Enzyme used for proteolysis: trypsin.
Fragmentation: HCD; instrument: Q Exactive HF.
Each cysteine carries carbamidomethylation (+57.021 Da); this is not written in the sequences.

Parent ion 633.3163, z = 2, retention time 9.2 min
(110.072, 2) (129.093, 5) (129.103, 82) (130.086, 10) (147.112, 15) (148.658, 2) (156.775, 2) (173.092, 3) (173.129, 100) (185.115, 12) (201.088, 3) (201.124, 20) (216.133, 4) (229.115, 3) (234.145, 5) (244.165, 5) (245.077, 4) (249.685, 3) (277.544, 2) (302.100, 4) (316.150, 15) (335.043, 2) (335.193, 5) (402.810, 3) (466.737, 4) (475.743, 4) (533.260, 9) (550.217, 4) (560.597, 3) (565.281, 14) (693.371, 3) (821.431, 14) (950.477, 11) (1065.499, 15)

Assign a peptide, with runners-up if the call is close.
SLDEGAKTETSK, 99%

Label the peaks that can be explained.
129.103: y1-H2O; 130.086: y1-NH3; 147.112: y1; 173.129: a2; 201.124: b2; 216.133: y2-H2O; 234.145: y2; 245.077: internal-DE; 302.100: internal-DEG; 316.150: b3; 335.193: y3; 466.737: y9-H2O++; 475.743: y9++; 533.260: y10++; 565.281: y5; 693.371: y6; 821.431: y8; 950.477: y9; 1065.499: y10

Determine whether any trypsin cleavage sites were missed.
Missed cleavages: 1; C-terminal to K7.

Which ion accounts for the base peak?
The ion at m/z 173.129 is a2, corresponding to the first 2 residues (SL), charge 1+, minus CO.

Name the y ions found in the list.
y1, y2, y3, y5, y6, y8, y9 and y10.